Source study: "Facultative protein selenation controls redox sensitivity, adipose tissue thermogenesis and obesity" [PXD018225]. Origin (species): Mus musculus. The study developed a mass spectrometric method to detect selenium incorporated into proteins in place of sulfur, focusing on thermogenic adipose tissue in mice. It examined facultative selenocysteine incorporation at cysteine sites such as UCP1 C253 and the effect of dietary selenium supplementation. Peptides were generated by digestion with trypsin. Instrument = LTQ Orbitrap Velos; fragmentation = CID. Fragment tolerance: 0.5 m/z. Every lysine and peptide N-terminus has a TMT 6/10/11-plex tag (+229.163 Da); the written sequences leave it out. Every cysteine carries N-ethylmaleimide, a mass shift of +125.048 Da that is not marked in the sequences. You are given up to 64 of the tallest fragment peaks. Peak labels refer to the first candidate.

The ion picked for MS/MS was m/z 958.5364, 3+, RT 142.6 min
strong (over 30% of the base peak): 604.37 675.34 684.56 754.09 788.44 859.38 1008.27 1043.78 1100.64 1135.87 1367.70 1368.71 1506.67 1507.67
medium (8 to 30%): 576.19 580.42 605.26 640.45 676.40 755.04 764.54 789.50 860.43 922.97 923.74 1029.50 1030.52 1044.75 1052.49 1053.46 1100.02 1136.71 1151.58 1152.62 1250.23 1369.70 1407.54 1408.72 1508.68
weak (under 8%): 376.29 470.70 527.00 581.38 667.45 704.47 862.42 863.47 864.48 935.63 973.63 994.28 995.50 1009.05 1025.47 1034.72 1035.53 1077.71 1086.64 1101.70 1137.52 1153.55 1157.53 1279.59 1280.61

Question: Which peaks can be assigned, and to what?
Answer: 376.29 y1+ +K | 604.37 y2+ +C | 675.34 y3+ +A | 788.44 y4+ +L | 859.38 y5+ +A | 1029.50 y7+ +GI | 1100.64 y8+ +A | 1157.53 y9+ +G | 1367.70 y11+ +PL | 684.56 y11++ | 862.42 y15++ | 1052.49 b8+ | 1151.58 b9+ +V | 1279.59 b11+ +GA | 640.45 b11++ | 1407.54 b12+ +Q | 704.47 b12++ | 1506.67 b13+ +V | 754.09 b13++ | 922.97 b17++ | 1008.27 b19++ +GI | 1043.78 b20++ +A | 1100.02 b21++ +L | 1135.87 b22++ +A | 864.48 b6-H2O+ | 1035.53 b8-NH3+ | 605.26 y2+ 13C | 676.40 y3+ 13C | 789.50 y4+ 13C | 860.43 y5+ 13C | 1030.52 y7+ 13C | 1101.70 y8+ 13C | 1152.62 b9+ 13C | 1280.61 b11+ 13C | 1368.71 y11+ 13C | 1408.72 b12+ 13C

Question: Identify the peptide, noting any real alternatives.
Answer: NFYGGNGIVGAQVPLGAGIALACK, 99%

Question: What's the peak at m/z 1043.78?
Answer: The ion b20++ gives the peak at m/z 1043.78; it corresponds to the first 20 residues (NFYGGNGIVGAQVPLGAGIA), charge 2+.

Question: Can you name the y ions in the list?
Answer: y1, y2, y3, y4, y5, y7, y8, y9, y11 and y15.

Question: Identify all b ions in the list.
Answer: b8, b9, b11, b12, b13, b17, b19, b20, b21 and b22.